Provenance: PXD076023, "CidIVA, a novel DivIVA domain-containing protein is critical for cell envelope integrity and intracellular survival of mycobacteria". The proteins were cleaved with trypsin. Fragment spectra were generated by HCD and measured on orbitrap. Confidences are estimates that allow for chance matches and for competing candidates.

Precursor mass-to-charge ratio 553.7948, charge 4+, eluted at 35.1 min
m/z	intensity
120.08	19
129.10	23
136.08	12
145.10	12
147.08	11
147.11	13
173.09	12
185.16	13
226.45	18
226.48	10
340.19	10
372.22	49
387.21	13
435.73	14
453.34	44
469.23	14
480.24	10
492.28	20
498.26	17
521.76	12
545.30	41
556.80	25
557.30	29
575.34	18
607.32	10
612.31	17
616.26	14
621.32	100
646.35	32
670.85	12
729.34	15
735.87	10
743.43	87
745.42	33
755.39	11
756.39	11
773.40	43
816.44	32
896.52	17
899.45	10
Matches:
1. EGHRPPVPIEEVEPASEIVK | near certain
Mods: none
Molecular formula: C98H158N26O32
Monoisotopic mass: 2211.1535 Da
Precursor error: -1.6 ppm
Intensity explained: 56%
Cleavages seen: 9 of 19
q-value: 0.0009
Order not fixed by the main ion series: E1-V7, P14-A15, S16-V19
Assignments: y1 +K at 147.11, y5 at 575.34, y7 +PA at 743.43, y7++ at 372.22, b7 at 773.40, b7++ at 387.21, b8++ +P at 435.73, b9++ +I at 492.28, b10++ +E at 556.80, b11++ +E at 621.32, b12++ +V at 670.85, y1-H2O at 129.10, b7-H2O at 755.39, b11-H2O++ at 612.31, int. PIE at 340.19, int. PIEE at 469.23, int. PASEI at 498.26, b10++ isotope at 557.30